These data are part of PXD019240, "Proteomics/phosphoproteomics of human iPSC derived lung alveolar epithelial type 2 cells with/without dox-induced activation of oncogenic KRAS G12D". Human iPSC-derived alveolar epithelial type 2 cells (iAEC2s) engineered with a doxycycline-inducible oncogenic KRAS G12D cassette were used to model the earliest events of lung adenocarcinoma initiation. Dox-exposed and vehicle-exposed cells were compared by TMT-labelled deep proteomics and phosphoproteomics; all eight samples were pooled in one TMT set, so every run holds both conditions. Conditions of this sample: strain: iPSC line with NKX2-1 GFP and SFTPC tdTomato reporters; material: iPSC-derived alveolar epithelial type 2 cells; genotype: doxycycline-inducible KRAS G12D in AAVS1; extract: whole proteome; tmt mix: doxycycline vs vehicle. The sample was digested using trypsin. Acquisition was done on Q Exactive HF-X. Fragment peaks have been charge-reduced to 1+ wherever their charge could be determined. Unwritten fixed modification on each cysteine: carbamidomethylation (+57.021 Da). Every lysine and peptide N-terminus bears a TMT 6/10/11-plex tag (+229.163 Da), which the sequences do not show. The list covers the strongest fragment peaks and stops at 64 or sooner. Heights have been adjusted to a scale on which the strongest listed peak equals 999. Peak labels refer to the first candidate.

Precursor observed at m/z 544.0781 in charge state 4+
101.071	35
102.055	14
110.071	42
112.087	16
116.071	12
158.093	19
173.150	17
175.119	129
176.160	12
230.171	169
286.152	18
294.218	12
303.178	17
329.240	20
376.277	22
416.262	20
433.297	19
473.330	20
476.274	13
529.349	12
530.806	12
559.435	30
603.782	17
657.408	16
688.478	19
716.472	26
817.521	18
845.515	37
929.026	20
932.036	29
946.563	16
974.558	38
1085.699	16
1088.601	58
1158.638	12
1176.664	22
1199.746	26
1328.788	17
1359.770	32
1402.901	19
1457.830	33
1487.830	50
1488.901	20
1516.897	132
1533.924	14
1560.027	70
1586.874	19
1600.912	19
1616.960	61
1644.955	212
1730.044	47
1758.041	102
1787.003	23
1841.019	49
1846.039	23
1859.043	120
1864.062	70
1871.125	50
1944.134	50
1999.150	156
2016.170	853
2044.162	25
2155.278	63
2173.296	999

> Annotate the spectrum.
2173.30 → precursor
1644.96 → b8
230.17 → cleaved tag
1516.90 → b7
175.12 → y1
1758.04 → b9
1616.96 → a8
1088.60 → b5
1871.13 → b10
1730.04 → a9
974.56 → b4
845.52 → b3
101.07 → Imm-Q
1457.83 → y10
559.44 → a1
716.47 → b2
1199.75 → y8
416.26 → y3
1488.90 → a7
1586.87 → y11
688.48 → a2
158.09 → y1-17
817.52 → a3
286.15 → y2-17
1328.79 → y9
303.18 → y2
112.09 → Imm-R-17
1085.70 → y7
946.56 → a4
657.41 → y5
102.06 → Imm-E
294.22 → b1^2+
529.35 → y4

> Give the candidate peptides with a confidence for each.
KEEENAKQILQR (confidence 99%)

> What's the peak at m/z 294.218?
Assignment for m/z 294.218: b1^2+, i.e. the first residue (K), charge 2+.

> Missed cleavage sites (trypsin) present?
2, namely after K1 and K7.

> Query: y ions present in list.
y1, y2, y3, y4, y5, y7, y8, y9, y10 and y11.